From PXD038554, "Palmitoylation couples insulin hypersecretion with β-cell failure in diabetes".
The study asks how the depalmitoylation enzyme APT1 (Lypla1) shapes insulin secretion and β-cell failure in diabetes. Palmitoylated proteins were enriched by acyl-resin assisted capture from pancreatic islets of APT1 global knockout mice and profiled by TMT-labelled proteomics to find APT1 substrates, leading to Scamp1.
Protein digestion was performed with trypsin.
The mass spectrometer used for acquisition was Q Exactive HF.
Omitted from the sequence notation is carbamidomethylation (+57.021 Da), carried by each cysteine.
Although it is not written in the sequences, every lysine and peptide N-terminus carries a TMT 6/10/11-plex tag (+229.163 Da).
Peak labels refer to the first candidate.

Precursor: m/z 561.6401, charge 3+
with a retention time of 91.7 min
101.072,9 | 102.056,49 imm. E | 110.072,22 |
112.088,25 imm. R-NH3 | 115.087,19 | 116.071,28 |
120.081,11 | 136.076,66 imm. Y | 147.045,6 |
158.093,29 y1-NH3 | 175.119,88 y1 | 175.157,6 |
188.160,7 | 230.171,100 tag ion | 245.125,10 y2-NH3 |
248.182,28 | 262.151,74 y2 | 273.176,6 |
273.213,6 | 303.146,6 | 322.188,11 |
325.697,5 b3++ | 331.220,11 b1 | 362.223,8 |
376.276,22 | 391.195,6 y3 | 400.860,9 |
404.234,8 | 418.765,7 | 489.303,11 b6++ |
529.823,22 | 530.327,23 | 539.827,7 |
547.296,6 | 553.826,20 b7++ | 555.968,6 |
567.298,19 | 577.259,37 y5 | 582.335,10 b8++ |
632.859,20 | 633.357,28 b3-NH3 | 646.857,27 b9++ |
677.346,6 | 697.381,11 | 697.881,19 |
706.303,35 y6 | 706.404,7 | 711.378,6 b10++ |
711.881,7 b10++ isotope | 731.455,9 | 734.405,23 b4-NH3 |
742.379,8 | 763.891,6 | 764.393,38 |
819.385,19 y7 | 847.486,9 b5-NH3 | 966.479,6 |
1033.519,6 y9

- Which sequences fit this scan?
  TYRTLLEGEESR
Conf.: confident, 99%
Could also be: none in contention

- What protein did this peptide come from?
  Keratin, type II cytoskeletal 1 (KRT1, P04264, Homo sapiens), residues 481 to 492.

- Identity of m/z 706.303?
  The peak at m/z 706.303 comes from y6, that is, the last 6 residues (EGEESR), charge 1+.

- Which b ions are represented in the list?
  b1, b3, b6, b7, b8, b9 and b10.